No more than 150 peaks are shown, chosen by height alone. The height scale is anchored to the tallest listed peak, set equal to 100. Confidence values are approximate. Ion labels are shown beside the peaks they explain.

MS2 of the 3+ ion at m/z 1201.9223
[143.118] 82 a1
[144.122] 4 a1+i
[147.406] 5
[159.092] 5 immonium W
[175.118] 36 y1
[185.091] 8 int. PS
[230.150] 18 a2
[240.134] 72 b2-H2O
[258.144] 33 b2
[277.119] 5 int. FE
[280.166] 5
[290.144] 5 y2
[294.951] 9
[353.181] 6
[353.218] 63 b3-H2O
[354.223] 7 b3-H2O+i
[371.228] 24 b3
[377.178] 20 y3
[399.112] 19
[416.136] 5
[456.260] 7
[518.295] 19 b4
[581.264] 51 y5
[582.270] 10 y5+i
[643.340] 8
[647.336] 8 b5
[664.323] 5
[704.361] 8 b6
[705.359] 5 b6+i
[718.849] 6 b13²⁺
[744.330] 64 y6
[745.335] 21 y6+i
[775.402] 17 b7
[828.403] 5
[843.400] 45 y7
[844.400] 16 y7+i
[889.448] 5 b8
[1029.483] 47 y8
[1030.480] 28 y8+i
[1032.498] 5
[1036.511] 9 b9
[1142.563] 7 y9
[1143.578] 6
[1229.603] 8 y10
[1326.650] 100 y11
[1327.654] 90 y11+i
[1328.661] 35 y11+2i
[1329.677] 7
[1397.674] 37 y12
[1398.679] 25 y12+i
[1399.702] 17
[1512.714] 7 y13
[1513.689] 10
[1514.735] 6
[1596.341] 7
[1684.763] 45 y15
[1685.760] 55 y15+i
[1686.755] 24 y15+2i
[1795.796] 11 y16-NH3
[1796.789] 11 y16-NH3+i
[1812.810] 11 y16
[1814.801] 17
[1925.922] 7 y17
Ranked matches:
#1 (cam)-ISLFEGANFKGNTIEIQGDDAPSLWVYGFSDR (0.75)
Observed mass: 3602.745 Da

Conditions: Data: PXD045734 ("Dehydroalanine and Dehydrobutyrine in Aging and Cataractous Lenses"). The material is from Homo sapiens. Experimental condition: material: lens fiber cells; extract: urea-insoluble fraction; lens region: outer nucleus. Enzymatic digestion was performed using trypsin. Instrument and fragmentation method: Q Exactive, HCD.